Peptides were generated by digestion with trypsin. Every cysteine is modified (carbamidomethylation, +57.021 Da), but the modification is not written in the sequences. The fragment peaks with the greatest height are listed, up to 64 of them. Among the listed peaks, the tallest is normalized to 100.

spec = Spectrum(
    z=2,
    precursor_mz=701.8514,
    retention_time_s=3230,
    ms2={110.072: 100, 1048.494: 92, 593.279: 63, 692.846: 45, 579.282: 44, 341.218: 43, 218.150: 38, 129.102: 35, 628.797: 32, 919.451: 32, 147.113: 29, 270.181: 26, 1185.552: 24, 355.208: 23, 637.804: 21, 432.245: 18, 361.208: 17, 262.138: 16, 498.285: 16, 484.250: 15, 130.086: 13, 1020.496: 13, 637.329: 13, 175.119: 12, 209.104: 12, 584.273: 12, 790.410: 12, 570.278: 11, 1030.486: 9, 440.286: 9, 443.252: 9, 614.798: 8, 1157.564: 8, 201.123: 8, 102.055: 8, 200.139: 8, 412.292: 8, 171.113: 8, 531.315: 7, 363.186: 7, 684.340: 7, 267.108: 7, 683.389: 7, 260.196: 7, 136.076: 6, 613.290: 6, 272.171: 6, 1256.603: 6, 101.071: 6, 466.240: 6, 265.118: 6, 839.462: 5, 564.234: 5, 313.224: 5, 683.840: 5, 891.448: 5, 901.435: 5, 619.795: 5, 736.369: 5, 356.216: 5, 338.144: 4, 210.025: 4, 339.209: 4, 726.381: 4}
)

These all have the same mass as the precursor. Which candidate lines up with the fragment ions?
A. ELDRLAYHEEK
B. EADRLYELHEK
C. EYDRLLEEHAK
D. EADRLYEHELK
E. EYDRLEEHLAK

Option C. Looking at matched b and y ions, we get 4 for A, 5 for B, 16 for C, 6 for D and 11 for E.

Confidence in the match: 99%
Identified fragments: 102.055: a1; 110.072: imm(H); 129.102: y1-H2O; 130.086: y1-NH3; 136.076: imm(Y); 147.113: y1; 200.139: y2-H2O; 201.123: y2-NH3; 209.104: int(HA); 218.150: y2; 265.118: a2; 267.108: int(EH); 338.144: int(EHA); 355.208: y3; 356.216: int(LLE); 466.240: y4-H2O; 484.250: y4; 498.285: y8 2+; 564.234: b4; 584.273: b9-H2O 2+; 593.279: b9 2+; 613.290: y5; 619.795: b10-H2O 2+; 628.797: b10 2+; 637.329: y10 2+; 692.846: precursor-H2O 2+; 726.381: y6; 790.410: b6; 839.462: y7; 901.435: b7-H2O; 919.451: b7; 1020.496: a8; 1030.486: b8-H2O; 1048.494: b8; 1157.564: a9; 1185.552: b9